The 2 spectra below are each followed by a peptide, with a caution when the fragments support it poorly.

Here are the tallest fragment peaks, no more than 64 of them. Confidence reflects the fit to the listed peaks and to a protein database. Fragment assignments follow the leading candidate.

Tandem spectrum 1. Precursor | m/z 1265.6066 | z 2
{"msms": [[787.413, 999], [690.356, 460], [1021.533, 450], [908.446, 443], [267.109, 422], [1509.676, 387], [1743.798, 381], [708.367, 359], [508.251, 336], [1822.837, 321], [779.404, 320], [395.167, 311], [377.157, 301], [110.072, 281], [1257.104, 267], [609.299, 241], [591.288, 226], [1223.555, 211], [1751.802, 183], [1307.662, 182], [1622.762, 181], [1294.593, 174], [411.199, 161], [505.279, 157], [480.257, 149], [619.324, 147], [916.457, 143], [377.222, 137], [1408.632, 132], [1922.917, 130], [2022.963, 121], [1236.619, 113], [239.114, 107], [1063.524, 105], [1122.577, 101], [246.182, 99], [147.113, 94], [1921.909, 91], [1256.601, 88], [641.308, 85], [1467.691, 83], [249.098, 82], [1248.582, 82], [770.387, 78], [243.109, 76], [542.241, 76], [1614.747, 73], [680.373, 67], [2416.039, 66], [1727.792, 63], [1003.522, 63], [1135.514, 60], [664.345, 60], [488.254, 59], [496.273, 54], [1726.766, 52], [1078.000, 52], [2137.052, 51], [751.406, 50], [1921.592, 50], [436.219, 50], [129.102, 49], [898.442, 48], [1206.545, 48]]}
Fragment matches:
ion	m/z
y1	147.113
y2	246.182
y3	377.222
y4	505.279
y5	619.324
y6	690.356
y7	787.413
y8	916.457
y9	1063.524
y10	1223.555
y11	1294.593
y12	1408.632
y13	1509.676
y14	1622.762
y15	1751.802
y16	1822.837
y17	1921.909
y18	2022.963
b2	267.109
b3	395.167
b4	508.251
b5	609.299
b6	708.367
b7	779.404
b8	908.446
b9	1021.533
b10	1122.577
b11	1236.619
b12	1307.662
b13	1467.691
b14	1614.747
b15	1743.798
y1-H2O	129.102
y4-NH3	488.254
y7-NH3	770.387
y8-H2O	898.442
b2-H2O	249.098
b3-H2O	377.157
b5-H2O	591.288
b9-H2O	1003.522
b15-NH3	1726.766
a2	239.114
a4	480.257
a6	680.373
a7	751.406
parent-H2O^2	1256.601
parent-NH3^2	1257.104
int(NQ)	243.109
int(PANQ)	411.199
int(PANQM)	542.241
int(PANQMV)	641.308
immonium H	110.072
y17 13C	1922.917
Match: HEQLTVAEITNAC[Carbamidomethyl]FEPANQMVK
Conf.: confident
Modifications: carbamidomethylation on C13; Elemental formula: C108H172N30O36S2; Bonds covered: 20 of 21; Precursor neutral mass: 2529.199 Da

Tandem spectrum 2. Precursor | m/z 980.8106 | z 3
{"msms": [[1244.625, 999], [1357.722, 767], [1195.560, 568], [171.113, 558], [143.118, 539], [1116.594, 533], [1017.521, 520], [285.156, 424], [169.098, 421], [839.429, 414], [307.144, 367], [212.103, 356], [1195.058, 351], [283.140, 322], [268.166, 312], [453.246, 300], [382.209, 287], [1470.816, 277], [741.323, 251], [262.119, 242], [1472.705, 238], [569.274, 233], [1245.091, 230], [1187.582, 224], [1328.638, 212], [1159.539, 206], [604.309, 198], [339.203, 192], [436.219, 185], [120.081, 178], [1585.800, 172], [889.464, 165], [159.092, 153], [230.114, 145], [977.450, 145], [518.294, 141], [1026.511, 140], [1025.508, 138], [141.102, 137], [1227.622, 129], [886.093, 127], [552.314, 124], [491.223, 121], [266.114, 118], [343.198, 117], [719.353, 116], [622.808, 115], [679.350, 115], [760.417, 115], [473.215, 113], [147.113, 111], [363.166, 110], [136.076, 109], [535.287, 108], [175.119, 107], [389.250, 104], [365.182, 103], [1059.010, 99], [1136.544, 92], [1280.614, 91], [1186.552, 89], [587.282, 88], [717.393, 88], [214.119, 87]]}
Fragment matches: none made
Match: none found
Precursor neutral mass: 2939.410 Da

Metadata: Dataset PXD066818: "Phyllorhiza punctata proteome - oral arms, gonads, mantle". Proteomic profiling of the invasive, bloom-forming jellyfish Phyllorhiza punctata across three tissues (oral arms, gonads, mantle) from aquarium-maintained adult specimens, integrated with transcriptome data to describe tissue-specific functions, venom components such as jellyfish toxins and phospholipase A2, and antimicrobial peptide candidates. One run per tissue. Recorded for this sample: organism: Phyllorhiza punctata; material: oral arms; setting: aquarium-maintained adults. Digested with trypsin. Source instrument: Q Exactive HF.